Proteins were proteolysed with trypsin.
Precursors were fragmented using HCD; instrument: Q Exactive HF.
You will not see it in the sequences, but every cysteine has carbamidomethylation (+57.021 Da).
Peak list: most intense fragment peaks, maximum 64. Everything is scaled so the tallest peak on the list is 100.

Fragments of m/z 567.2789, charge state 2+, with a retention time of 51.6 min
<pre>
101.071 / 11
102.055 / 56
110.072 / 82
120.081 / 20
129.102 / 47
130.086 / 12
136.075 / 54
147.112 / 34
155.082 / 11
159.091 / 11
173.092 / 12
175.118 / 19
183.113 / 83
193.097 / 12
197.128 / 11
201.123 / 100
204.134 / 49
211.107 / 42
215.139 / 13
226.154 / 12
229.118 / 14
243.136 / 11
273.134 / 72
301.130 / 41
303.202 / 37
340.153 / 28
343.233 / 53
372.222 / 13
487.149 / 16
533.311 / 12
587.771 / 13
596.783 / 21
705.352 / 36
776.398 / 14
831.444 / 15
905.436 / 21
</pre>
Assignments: 147.112 y1 | 204.134 y2 | 303.202 y3 | 533.311 y5 | 705.352 y7 | 776.398 y8 | 905.436 y9 | 229.118 b2 | 129.102 y1-18 | 130.086 y1-17 | 211.107 b2-18 | 340.153 b3-18 | 102.055 a1 | 201.123 a2
Top hit: EVEAGDVMVGK
Match confidence: 99%
PTMs: none
Molecular formula: C47H80N12O18S
Theoretical neutral mass: 1132.5434 Da
Bond coverage: 7 of 10
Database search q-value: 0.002
Residues the ladder does not order: E1-V2, G5-D6, V7-M8